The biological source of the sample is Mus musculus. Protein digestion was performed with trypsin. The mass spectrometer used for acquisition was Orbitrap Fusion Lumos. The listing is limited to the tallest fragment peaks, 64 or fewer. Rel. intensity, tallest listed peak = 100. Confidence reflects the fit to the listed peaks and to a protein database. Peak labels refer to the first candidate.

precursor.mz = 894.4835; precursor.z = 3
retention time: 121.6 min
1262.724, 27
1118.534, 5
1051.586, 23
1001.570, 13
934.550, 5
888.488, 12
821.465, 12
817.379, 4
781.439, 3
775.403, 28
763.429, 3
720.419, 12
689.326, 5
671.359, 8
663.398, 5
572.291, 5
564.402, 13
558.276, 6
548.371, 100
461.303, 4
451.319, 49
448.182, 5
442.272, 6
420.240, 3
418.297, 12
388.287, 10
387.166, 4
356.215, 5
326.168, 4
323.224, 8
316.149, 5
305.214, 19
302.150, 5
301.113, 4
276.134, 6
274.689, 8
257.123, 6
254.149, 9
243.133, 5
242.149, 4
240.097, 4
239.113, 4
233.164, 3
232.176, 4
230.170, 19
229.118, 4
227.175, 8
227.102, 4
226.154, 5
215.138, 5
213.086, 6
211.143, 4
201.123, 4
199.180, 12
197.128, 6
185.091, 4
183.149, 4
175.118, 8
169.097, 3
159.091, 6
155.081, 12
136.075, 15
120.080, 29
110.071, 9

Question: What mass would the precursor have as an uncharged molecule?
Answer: 2680.429 Da, obtained as 3 × (m/z − 1.00728).

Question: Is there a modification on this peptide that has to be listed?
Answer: Yes. Modification list: a TMTpro tag on K21.

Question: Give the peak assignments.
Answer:
imm. F: 120.080
int. DP-CO: 185.091
int. IT-H2O: 197.128
a2: 199.180
int. DI-CO: 201.123
int. DP: 213.086
int. IT: 215.138
b2: 227.175
int. DI: 229.118
int. IQ: 242.149
int. LE: 243.133
int. QQ: 257.123
y2^2: 274.689
int. FQ: 276.134
int. QGD: 301.113
cleaved tag: 305.214
int. TDV: 316.149
b3: 356.215
int. FQGD: 448.182
y1: 451.319
y2: 548.371
b5: 572.291
y3: 663.398
b6: 671.359
y4: 720.419
y5: 821.465
y6: 934.550
b10: 1118.534

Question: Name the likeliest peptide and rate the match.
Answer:
* ILETDVFQGDIQQFLITGDPK[TMTpro] [0.99]

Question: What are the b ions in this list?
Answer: b2, b3, b5, b6 and b10.

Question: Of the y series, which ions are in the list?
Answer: y1, y2, y3, y4, y5 and y6.